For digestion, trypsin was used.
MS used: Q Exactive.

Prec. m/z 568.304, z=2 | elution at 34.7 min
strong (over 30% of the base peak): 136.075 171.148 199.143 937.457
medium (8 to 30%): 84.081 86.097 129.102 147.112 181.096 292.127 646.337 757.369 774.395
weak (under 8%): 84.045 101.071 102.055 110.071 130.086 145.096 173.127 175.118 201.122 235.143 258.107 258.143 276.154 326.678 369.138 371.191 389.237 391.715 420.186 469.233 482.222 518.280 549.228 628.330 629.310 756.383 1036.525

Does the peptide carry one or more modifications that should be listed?
No modifications to list.

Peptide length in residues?
A total of 9 residues.

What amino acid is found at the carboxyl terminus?
Lysine, K.

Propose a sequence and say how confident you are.
VVYQQELEK (0.99)

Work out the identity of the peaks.
84.045  immonium E-H2O
84.081  immonium K-NH3
86.097  immonium L/I
101.071  immonium Q
102.055  immonium E
129.102  y1-H2O
130.086  y1-NH3
136.075  immonium Y
147.112  y1
171.148  a2
199.143  b2
258.107  QE internal
258.143  y2-H2O
276.154  y2
292.127  YQ internal
371.191  QEL internal
389.237  y3
420.186  YQQ internal
469.233  y7++
518.280  y4
549.228  YQQE internal
628.330  y5-H2O
629.310  y5-NH3
646.337  y5
756.383  y6-H2O
757.369  y6-NH3
774.395  y6
937.457  y7
1036.525  y8

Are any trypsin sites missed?
No site was missed.